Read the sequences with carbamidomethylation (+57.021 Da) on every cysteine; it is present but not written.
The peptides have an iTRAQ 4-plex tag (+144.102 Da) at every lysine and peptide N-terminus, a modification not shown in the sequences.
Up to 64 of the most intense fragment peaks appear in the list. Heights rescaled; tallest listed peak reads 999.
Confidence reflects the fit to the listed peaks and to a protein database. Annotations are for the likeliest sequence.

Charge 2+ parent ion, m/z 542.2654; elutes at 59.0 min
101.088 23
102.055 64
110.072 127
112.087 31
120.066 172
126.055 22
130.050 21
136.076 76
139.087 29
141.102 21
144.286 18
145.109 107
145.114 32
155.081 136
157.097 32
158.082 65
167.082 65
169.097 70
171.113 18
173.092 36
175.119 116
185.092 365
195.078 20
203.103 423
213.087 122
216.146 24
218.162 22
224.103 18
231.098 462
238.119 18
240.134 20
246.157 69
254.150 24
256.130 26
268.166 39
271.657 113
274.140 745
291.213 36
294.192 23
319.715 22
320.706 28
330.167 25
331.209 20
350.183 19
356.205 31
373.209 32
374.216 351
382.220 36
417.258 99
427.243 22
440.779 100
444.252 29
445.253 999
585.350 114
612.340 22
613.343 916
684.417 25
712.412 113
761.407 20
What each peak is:
ion	m/z
y1	120.066
b1	246.157
b2	374.216
b3	445.253
b5	613.343
b6	712.412
y1-H2O	102.055
y2-H3PO4	203.103
y3-H3PO4	274.140
y4-H3PO4	373.209
y7-H3PO4	612.340
b2-H2O	356.205
b3-H2O	427.243
a1	218.162
a3	417.258
a5	585.350
a6	684.417
AP-CO internal	141.102
AP internal	169.097
AV internal	171.113
APA internal	240.134
PAV internal	268.166
intact tag	145.109
Best candidate: TQAPAVAT[+79.9663]T 85%; else TQAPAVATT[+79.9663] 15%
Same sequence; the site is what is uncertain.
Calculated monoisotopic mass: 1082.5131 Da; From protein: Small ribosomal subunit protein uS5 (Rps2, P25444); Residues: 285-293; Protein's organism: Mus musculus; Residues whose order the peaks leave open: P4-A5, A7-T8

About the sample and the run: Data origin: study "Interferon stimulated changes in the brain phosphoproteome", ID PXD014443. In terms of species, the sample is from Mus musculus. Experimental condition: material: primary astrocytes; extract: singly phosphorylated peptides; fraction: 2. Proteins were subjected to digestion with trypsin. Acquisition was done on Q Exactive.